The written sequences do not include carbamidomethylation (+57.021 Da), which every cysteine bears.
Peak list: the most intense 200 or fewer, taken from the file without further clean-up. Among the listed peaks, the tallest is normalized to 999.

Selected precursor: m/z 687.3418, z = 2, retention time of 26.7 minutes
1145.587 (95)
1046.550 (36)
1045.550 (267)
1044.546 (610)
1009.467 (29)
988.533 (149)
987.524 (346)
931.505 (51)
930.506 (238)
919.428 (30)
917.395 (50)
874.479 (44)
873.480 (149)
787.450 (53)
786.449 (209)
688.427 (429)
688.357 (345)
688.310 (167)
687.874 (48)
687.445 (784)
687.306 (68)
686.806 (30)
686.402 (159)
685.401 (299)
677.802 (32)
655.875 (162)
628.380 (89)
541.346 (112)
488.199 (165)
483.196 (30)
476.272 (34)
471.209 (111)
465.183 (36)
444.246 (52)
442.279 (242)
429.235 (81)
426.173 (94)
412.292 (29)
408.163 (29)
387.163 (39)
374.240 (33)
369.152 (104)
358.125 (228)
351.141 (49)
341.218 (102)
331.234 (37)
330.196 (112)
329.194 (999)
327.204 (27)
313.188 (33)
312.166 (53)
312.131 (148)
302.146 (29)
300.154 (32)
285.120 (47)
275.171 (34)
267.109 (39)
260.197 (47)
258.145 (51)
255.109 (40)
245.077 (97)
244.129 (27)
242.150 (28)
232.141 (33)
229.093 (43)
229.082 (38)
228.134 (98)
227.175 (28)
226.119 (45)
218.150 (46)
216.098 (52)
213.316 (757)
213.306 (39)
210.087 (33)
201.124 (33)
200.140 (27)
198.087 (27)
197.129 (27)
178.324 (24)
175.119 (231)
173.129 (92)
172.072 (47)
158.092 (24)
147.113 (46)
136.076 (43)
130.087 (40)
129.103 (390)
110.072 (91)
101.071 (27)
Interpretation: GGGGTGGGSTGSVLPGR
Certainty: 0.99
Mods: none
Formula: C54H92N20O22
Bonds covered: 14 of 16
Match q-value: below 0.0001
Source protein: Zinc finger CCCH domain-containing protein 10 (ZC3H10, Q96K80)
Protein positions: 169-185
Stretches of unproven order: none
Fragment matches: 329.19: y3; 1044.55: y12; 987.52: y11; 685.40: y7; 1045.55: y12 isotope; 442.28: y4; 930.51: y10; 175.12: y1; 786.45: y8; 686.40: y7 isotope; 988.53: y11 isotope; 873.48: y9; 312.13: b5-H2O; 330.20: y3 isotope; 541.35: y5; 369.15: b6-H2O; 1145.59: y13; 426.17: b7-H2O; 628.38: y6; 312.17: y3-NH3; 787.45: y8 isotope; 216.10: GGT internal; 931.51: y10 isotope; 172.07: b3; 226.12: GSV-H2O internal; 874.48: y9 isotope; 229.09: b4; 387.16: b6; 1046.55: y12 2nd isotope; 232.14: y2; 483.20: b8-H2O; 198.09: GGT-H2O internal; 244.13: GSV internal; 158.09: y1-NH3

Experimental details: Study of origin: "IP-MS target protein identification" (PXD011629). Conditions of this sample: material: SDS-PAGE gel band of immunoprecipitate; treatment: immunoprecipitation with monoclonal antibody; extract: antibody pull-down, in-gel digest. The proteins had been digested by trypsin. The experiment used HCD for fragmentation.